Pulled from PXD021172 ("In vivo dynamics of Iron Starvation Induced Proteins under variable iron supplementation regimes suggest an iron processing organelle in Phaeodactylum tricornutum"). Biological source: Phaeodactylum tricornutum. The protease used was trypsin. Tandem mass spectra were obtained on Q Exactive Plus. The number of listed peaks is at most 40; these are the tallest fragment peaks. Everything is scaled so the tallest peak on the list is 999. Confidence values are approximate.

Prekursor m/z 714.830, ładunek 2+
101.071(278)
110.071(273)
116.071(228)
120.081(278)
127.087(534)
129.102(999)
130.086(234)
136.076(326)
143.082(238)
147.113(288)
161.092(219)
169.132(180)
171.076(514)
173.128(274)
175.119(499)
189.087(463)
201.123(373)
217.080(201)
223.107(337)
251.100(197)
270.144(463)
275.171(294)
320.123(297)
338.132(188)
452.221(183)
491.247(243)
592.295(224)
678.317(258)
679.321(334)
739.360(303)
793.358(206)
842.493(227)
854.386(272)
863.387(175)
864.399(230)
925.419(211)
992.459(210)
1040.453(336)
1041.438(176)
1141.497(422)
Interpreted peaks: imm F at 120.081, y1-18 at 129.102, y1-17 at 130.086, y1 at 147.113, a2 at 161.092, b2-18 at 171.076, b2 at 189.087, y2-17 at 201.123, internal TD at 217.080, b3-18 at 270.144, y3 at 275.171, y5 at 491.247, y6 at 592.295, y7 at 739.360, y8 at 854.386, y9 at 925.419, y10 at 1040.453, y11 at 1141.497
Call: STVTDADFTSEGAK
Reliability: near certain, 99%
PTMs: none; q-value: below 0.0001; From protein: Zeta-carotene desaturase, chloroplastic/chromoplastic (ZDS, B7FPC4); Species: Phaeodactylum tricornutum; Precursor neutral mass: 1427.645 Da; Order not fixed by the main ion series: S1-T2, S10-E11, G12-A13